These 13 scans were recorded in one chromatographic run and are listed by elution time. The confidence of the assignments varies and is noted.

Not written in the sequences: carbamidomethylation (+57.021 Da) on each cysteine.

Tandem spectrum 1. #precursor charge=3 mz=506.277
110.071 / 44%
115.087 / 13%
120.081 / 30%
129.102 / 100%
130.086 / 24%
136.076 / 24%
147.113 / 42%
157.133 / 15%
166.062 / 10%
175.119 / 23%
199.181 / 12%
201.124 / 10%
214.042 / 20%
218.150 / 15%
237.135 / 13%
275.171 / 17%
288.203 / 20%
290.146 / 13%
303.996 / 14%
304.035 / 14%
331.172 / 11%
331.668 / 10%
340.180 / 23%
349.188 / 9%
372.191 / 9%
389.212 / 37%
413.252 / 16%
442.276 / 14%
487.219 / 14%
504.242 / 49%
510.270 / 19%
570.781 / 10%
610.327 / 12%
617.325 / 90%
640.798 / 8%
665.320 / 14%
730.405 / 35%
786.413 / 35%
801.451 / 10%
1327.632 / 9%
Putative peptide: KVNANTSAILDNGAK via the M+1 peak
Match confidence: confident
Matched intensity: 60% | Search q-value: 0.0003
Annotation:
129.102	y1-18
130.086	y1-17
147.113	y1
201.124	y2-17
218.150	y2
275.171	y3
349.188	b7-18(2+)
372.191	y4-17
389.212	y4
413.252	b4
487.219	y5-17
504.242	y5
510.270	b5-17
610.327	b6-18
617.325	y6
730.405	y7
786.413	b8
801.451	y8

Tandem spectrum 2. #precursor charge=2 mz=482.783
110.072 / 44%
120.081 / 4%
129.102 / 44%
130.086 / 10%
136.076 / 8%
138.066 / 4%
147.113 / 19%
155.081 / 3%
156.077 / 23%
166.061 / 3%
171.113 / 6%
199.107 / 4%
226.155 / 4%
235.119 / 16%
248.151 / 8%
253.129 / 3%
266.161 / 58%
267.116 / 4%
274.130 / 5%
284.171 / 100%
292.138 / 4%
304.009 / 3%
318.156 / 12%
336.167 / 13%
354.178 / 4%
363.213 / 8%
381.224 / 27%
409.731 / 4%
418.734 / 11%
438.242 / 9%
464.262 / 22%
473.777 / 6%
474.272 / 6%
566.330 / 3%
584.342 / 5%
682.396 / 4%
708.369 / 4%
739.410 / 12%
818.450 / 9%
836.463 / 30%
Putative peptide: KPGSITPHK
Match confidence: confident
Matched intensity: 84% | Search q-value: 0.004
Annotation:
110.072	immonium H
129.102	y1-18
130.086	y1-17
147.113	y1
155.081	PG internal
171.113	TP-28 internal
199.107	TP internal
226.155	b2
235.119	PH internal
266.161	y2-18
284.171	y2
318.156	TPH-18 internal
336.167	TPH internal
363.213	y3-18
381.224	y3
409.731	b8(2+)
418.734	y8(2+)
464.262	y4-18
473.777	prec-18(2+)
474.272	prec-17(2+)
566.330	b6-18
584.342	b6
739.410	y7
818.450	b8
836.463	y8

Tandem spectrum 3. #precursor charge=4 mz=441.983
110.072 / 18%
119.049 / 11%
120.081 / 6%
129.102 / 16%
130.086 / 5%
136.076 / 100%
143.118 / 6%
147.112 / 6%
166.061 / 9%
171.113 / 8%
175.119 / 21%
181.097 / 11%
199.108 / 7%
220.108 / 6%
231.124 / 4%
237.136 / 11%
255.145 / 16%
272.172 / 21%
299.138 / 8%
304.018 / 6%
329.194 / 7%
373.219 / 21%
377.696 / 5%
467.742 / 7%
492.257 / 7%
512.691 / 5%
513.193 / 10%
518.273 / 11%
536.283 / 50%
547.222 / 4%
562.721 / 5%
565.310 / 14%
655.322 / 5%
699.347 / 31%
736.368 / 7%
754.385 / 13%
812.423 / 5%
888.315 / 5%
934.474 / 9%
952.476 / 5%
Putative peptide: KHNVSSTPTLYYTPR via the M+1 peak
Match confidence: confident
Matched intensity: 70% | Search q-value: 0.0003
Annotation:
110.072	immonium H
136.076	immonium Y
171.113	TP-28 internal
175.119	y1
181.097	TP-18 internal
199.108	TP internal
255.145	y2-17
272.172	y2
373.219	y3
377.696	b7(2+)
467.742	b9-18(2+)
518.273	y4-18
536.283	y4
699.347	y5
736.368	b7-18
754.385	b7
812.423	y6
934.474	b9-18
952.476	b9

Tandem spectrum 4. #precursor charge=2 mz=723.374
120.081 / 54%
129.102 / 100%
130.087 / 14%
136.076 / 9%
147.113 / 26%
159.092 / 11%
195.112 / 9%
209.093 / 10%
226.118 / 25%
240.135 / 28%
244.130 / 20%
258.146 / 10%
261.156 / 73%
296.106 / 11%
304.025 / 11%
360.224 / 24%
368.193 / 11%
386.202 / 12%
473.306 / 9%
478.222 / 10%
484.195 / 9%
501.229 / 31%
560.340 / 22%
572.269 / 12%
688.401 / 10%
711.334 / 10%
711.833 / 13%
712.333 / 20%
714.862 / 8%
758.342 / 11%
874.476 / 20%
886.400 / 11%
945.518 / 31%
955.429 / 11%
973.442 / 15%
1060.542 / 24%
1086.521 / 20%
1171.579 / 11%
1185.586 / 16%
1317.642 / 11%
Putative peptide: KEQN(+0.98)AWQSLVNK
Match confidence: confident
Matched intensity: 78% | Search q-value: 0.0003
Annotation:
129.102	y1-18
130.087	y1-17
147.113	y1
159.092	immonium W
240.135	b2-18
244.130	y2-17
258.146	b2
261.156	y2
360.224	y3
368.193	b3-18
386.202	b3
473.306	y4
478.222	b8-18(2+)
484.195	b4-17
501.229	b4
560.340	y5
572.269	b5
688.401	y6
714.862	prec-17(2+)
758.342	b6
874.476	y7
886.400	b7
945.518	y8
955.429	b8-18
973.442	b8
1060.542	y9
1086.521	b9
1171.579	y10-17
1185.586	b10
1317.642	y11

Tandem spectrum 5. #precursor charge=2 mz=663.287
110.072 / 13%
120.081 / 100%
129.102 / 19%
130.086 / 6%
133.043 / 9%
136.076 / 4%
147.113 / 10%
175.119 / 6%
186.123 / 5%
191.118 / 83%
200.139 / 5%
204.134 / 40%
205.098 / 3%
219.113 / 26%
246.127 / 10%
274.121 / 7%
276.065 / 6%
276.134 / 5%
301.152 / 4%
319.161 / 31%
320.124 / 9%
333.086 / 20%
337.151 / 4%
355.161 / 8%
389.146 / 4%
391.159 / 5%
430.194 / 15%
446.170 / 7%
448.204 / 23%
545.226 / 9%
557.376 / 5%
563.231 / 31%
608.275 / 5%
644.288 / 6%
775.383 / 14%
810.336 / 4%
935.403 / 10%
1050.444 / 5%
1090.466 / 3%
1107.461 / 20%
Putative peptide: AFGDCIVDEN(+0.98)GK
Match confidence: confident
Matched intensity: 87% | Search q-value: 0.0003
Annotation:
120.081	immonium F
129.102	y1-18
130.086	y1-17
133.043	immonium C(cam)
147.113	y1
186.123	y2-18
191.118	a2
204.134	y2
205.098	FG internal
219.113	b2
246.127	CI-28 internal
274.121	CI internal
276.065	DC internal
276.134	b3
301.152	y3-18
319.161	y3
320.124	FGD internal
333.086	GDC internal
389.146	DCI internal
391.159	b4
430.194	y4-18
446.170	GDCI internal
448.204	y4
563.231	y5
644.288	y6-18
775.383	y7
1050.444	y9
1107.461	y10

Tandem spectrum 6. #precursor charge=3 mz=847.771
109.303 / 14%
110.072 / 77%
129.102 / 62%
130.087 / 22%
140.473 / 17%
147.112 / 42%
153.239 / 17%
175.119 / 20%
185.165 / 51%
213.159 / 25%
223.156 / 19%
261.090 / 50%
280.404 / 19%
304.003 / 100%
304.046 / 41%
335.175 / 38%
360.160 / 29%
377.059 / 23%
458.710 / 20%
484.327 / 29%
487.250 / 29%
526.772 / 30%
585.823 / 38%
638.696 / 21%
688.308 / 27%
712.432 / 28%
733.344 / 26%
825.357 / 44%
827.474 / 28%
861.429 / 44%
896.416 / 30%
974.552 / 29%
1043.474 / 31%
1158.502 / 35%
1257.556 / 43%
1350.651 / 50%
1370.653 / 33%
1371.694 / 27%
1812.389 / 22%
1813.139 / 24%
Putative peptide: MEVVHHKPLVIVDFAHTHDGMK via the M+1 peak
Match confidence: confident
Matched intensity: 55% | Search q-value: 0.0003
Annotation:
110.072	immonium H
129.102	y1-18
130.087	y1-17
147.112	y1
185.165	LV-28 internal
213.159	LV internal
261.090	b2
335.175	y3
360.160	b3
585.823	b10(2+)
688.308	y6
733.344	b6
825.357	y7
861.429	b7
896.416	y8
1043.474	y9
1158.502	y10
1257.556	y11
1370.653	y12

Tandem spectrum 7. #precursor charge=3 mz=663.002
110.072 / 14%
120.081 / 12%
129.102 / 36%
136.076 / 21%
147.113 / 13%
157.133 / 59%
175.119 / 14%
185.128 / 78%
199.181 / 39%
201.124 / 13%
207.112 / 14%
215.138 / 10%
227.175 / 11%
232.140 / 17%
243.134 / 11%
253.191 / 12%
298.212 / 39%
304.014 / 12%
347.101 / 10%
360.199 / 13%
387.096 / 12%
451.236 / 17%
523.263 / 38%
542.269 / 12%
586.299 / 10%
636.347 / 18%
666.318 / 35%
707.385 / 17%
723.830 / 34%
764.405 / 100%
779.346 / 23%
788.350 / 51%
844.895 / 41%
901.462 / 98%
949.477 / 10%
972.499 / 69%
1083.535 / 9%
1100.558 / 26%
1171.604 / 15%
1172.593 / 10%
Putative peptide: LAIIEDCAQAHGAIYQGR via the M+1 peak
Match confidence: confident
Matched intensity: 87% | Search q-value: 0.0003
Annotation:
110.072	immonium H
136.076	immonium Y
157.133	a2
175.119	y1
185.128	b2
199.181	II-28 internal
215.138	IE-28 internal
227.175	II internal
232.140	y2
243.134	IE internal
298.212	b3
347.101	DCA internal
360.199	y3
451.236	y8(2+)
523.263	y4
542.269	y10-17(2+)
586.299	y11(2+)
636.347	y5
666.318	y12(2+)
707.385	y6
723.830	y13(2+)
764.405	y7
779.346	y14-18(2+)
788.350	y14(2+)
844.895	y15(2+)
901.462	y8
972.499	y9
1083.535	y10-17
1100.558	y10
1171.604	y11

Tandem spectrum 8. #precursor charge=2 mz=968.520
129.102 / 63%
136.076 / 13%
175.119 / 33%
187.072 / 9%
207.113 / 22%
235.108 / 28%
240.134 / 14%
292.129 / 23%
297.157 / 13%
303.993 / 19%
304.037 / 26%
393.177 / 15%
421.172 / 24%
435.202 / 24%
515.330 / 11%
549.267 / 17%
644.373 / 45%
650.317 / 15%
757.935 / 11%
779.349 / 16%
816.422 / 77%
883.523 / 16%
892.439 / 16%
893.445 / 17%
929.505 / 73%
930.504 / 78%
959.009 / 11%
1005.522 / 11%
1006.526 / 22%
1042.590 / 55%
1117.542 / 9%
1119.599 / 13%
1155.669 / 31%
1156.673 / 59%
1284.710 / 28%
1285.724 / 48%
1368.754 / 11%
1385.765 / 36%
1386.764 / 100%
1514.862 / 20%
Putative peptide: YAGEKTELIIGDENLIR via the M+2 peak
Match confidence: confident
Matched intensity: 80% | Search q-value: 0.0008
Annotation:
136.076	immonium Y
175.119	y1
187.072	GE internal
207.113	a2
235.108	b2
292.129	b3
393.177	a4
421.172	b4
515.330	y4
549.267	b5
644.373	y5
650.317	b6
779.349	b7
816.422	y7
892.439	b8
893.445	b8 13C
929.505	y8
930.504	y8 13C
959.009	prec-17(2+)
1005.522	b9
1006.526	b9 13C
1042.590	y9
1155.669	y10
1156.673	y10 13C
1284.710	y11
1285.724	y11 13C
1385.765	y12
1386.764	y12 13C

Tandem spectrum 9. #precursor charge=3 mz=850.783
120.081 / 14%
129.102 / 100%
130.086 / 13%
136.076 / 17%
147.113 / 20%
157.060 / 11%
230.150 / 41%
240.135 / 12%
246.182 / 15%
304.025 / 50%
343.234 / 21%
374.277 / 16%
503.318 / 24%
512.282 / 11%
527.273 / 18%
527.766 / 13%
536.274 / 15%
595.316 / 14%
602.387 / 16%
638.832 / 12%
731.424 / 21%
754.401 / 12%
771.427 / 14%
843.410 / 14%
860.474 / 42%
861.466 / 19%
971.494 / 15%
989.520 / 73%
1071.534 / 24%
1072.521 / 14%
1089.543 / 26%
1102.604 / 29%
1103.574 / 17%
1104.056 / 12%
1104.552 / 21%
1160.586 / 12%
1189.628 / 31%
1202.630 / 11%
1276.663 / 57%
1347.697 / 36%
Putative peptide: TKINSNIGSSSLASSIEEEVEKVK via the M+1 peak
Match confidence: confident
Matched intensity: 81% | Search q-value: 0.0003
Annotation:
129.102	y1-18
130.086	y1-17
147.113	y1
230.150	b2
246.182	y2
343.234	b3
374.277	y3
503.318	y4
527.273	b5-17
536.274	b11-18(2+)
595.316	y10(2+)
602.387	y5
638.832	y11(2+)
731.424	y6
754.401	b7-17
771.427	b7
860.474	y7
971.494	y8-18
989.520	y8
1071.534	b11-18
1072.521	b11-17
1089.543	b11
1102.604	y9
1104.056	y21(2+)
1104.552	y21(2+) 13C
1160.586	y22(2+)
1189.628	y10
1202.630	b12
1276.663	y11
1347.697	y12

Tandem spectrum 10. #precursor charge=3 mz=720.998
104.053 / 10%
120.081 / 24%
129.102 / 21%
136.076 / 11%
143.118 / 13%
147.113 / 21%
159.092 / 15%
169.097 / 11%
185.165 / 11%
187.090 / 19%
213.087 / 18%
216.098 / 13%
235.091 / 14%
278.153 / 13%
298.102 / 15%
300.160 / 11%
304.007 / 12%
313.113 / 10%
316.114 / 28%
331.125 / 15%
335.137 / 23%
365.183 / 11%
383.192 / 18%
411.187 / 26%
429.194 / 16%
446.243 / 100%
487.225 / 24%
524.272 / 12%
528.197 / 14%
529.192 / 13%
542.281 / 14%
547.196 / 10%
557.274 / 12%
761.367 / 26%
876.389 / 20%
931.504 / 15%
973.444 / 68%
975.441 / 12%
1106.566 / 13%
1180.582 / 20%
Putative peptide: EGEILVTDNTDPDWEPAMK via the M+1 peak
Match confidence: confident
Matched intensity: 66% | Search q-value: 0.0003
Annotation:
104.053	immonium M
129.102	y1-18
147.113	y1
159.092	immonium W
169.097	PA internal
213.087	DP internal
216.098	NT internal
278.153	y2
298.102	b3-18
313.113	TDN-18 internal
316.114	b3
331.125	TDN internal
411.187	b4-18
429.194	b4
446.243	y4
487.225	y8(2+)
524.272	b5-18
542.281	b5
557.274	y5-18
761.367	y6
876.389	y7
973.444	y8

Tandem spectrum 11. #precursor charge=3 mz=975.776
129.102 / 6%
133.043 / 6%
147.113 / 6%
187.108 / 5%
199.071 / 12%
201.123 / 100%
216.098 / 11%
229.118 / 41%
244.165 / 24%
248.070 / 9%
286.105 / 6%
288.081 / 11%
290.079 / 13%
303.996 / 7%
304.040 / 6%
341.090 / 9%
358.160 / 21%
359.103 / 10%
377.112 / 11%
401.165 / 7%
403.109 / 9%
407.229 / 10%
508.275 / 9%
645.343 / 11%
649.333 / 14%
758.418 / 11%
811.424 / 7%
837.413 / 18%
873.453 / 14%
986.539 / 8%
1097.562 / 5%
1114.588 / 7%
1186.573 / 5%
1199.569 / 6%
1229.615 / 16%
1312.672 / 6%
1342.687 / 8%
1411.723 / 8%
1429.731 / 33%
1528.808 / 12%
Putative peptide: DIESCEFDN(+0.98)GDIVSLDQIDLHTYPK via the M+1 peak
Match confidence: probable
Matched intensity: 78%
Annotation:
129.102	y1-18
133.043	immonium C(cam)
147.113	y1
187.108	VS internal
201.123	a2
229.118	b2
244.165	y2
248.070	SC internal
288.081	DN(+0.98)G internal
290.079	CE internal
358.160	b3
359.103	ESC-18 internal
377.112	ESC internal
401.165	N(+0.98)GDI internal
403.109	DN(+0.98)GD internal
407.229	y3
508.275	y4
758.418	y6
873.453	y7
986.539	y8
1097.562	y9-17
1114.588	y9
1229.615	y10
1342.687	y11
1411.723	y12-18
1429.731	y12
1528.808	y13

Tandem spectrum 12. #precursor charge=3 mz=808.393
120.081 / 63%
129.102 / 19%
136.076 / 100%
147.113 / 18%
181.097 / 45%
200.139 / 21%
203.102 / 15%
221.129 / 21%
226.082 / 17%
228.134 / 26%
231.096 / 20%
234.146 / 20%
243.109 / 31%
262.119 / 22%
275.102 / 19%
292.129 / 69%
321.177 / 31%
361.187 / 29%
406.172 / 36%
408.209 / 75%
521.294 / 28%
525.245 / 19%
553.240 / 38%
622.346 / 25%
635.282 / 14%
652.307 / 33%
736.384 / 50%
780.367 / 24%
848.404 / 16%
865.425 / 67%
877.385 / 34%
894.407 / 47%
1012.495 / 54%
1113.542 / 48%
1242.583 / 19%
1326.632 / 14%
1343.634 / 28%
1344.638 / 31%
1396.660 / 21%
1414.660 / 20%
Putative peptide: YQNFVQNIATETFENTLSSSK via the M+2 peak
Match confidence: confident
Matched intensity: 93% | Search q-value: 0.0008
Annotation:
120.081	immonium F
129.102	y1-18
136.076	immonium Y
147.113	y1
200.139	VQ-28 internal
203.102	TE-28 internal
228.134	VQ internal
231.096	TE internal
234.146	y2
243.109	QN internal
262.119	NF internal
275.102	b2-17
292.129	b2
321.177	y3
361.187	NFV internal
406.172	b3
408.209	y4
521.294	y5
525.245	a4
553.240	b4
622.346	y6
635.282	b5-17
652.307	b5
736.384	y7
780.367	b6
848.404	y8-17
865.425	y8
877.385	b7-17
894.407	b7
1012.495	y9
1113.542	y10
1242.583	y11
1343.634	y12
1344.638	y12 13C
1396.660	y13-18
1414.660	y13

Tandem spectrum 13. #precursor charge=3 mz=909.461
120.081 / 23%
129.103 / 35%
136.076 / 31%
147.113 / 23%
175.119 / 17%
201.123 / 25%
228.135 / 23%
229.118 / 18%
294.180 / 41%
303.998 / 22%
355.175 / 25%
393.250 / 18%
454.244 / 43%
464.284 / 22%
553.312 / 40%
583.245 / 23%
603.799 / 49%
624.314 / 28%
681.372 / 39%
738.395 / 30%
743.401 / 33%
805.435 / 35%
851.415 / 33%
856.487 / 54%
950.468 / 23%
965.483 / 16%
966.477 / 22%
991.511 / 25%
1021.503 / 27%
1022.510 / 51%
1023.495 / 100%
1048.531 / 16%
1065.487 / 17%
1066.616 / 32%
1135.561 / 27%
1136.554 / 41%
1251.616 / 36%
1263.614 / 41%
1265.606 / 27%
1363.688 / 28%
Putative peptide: APWVVQGPGENAGVIDIGN(+0.98)NLCAVFK
Match confidence: possible
Competing matches: APWVVQGPGENAGVIDIGNN(+0.98)LCAVFK - unlikely
Annotation, assuming the first:
120.081	immonium F
129.103	y1-18
147.113	y1
201.123	ID-28 internal
228.135	VQ internal
229.118	ID internal
294.180	y2
355.175	b3
393.250	y3
454.244	b4
464.284	y4
553.312	b5
624.314	y5
681.372	b6
738.395	b7
966.477	y8
1021.503	b10
1023.495	y9
1135.561	b11
1251.616	y11
1263.614	b13
1363.688	prec(2+)

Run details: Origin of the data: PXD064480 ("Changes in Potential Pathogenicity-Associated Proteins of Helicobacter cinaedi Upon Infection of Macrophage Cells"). The biological material was derived from Helicobacter cinaedi CCUG 18818 = ATCC BAA-847. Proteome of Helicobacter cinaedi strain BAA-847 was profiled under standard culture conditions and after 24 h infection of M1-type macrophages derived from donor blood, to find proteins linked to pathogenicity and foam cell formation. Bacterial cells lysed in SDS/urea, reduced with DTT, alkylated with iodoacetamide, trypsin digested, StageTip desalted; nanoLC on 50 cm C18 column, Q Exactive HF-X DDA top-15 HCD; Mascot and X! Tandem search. The sample: strain: ATCC BAA-847. The proteins were cleaved with trypsin.